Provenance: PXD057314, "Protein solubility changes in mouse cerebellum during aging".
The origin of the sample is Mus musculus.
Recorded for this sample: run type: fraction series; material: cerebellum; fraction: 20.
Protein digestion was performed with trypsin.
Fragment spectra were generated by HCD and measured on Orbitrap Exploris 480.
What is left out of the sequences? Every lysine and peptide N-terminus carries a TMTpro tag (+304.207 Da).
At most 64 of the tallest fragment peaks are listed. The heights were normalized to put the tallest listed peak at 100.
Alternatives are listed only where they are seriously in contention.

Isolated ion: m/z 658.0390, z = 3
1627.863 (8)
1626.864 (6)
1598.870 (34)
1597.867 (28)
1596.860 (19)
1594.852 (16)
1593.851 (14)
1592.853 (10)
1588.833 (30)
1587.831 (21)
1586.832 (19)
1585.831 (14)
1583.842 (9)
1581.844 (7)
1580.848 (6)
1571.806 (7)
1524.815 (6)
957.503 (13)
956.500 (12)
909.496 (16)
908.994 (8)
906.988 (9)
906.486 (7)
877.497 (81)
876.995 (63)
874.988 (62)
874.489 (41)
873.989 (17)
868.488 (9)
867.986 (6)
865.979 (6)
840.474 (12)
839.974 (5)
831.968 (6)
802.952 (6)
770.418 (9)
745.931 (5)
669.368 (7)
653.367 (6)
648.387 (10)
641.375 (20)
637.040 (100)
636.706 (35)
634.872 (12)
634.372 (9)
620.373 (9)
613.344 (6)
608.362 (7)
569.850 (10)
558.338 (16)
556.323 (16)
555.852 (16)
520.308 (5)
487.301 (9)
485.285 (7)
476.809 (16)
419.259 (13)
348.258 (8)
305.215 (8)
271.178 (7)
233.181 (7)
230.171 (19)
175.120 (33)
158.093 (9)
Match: NTKWEM[Oxidation]AAQLR [highly likely, 90%]
Modified residues: oxidation on M6
Elemental formula: C74[13C]14H144N20[15N]4O24S
Matched intensity: 22%
Bonds covered: 8 of 10
From protein: Neurofilament heavy polypeptide (Nefh, P19246)
Protein positions: 371-381
Organism: Mus musculus
Labelled peaks:
- y1-NH3, 158.093
- y1, 175.120
- y2-NH3, 271.178
- intact tag, 305.215
- b1, 419.259
- b3++, 476.809
- y4, 487.301
- b2, 520.308
- y5, 558.338
- b4++, 569.850
- b5++, 634.372
- b5++ isotope, 634.872
- p-CH4SO+++, 636.706
- y6-CH4SO, 641.375
- b8-NH3++, 770.418
- y8-CH4SO, 956.500
- y8-CH4SO isotope, 957.503